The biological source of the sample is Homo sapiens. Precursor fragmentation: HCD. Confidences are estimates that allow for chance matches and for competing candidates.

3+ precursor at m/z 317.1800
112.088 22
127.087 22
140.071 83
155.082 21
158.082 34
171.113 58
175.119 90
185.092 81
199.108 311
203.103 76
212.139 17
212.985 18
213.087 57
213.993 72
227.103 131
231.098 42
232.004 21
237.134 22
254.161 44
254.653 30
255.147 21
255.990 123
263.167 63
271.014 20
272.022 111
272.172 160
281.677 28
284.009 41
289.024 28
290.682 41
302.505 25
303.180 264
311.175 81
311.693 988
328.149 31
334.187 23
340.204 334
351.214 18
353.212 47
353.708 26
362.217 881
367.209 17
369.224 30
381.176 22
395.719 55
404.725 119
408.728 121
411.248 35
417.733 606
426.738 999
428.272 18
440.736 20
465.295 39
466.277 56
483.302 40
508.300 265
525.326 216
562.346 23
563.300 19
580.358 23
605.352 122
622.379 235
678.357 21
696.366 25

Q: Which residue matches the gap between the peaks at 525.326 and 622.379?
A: gap=97.053; residue=proline (P); residue mass=97.053

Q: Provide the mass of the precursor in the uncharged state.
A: By the relation M = (m/z − 1.00728) × 3, M is 948.518 Da.

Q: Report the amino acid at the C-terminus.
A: The residue is arginine (R).

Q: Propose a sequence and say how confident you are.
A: PETPPRPR
P(correct): 99%
Could also be: none

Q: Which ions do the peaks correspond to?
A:
112.09	imm R-NH3
175.12	y1
199.11	a2
203.10	int(ET-CO)
213.09	int(ET-H2O)
227.10	b2
231.10	int(ET)
254.16	y2-H2O
254.65	y4-NH3 2+
255.15	y2-NH3
263.17	y4 2+
272.17	y2
303.18	y5-NH3 2+
311.18	precursor-H2O 3+
311.69	y5 2+
328.15	b3
351.21	int(PPR)
353.21	y6-H2O 2+
353.71	y6-NH3 2+
362.22	y6 2+
411.25	y3-NH3
417.73	y7-H2O 2+
426.74	y7 2+
428.27	y3
508.30	y4-NH3
525.33	y4
605.35	y5-NH3
622.38	y5
678.36	b6

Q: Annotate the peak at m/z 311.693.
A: The peak at m/z 311.693 comes from y5 2+, that is, the last 5 residues (PPRPR), charge 2+.

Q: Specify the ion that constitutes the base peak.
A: For m/z 426.738, the assignment is y7 2+: the last 7 residues (ETPPRPR), charge 2+.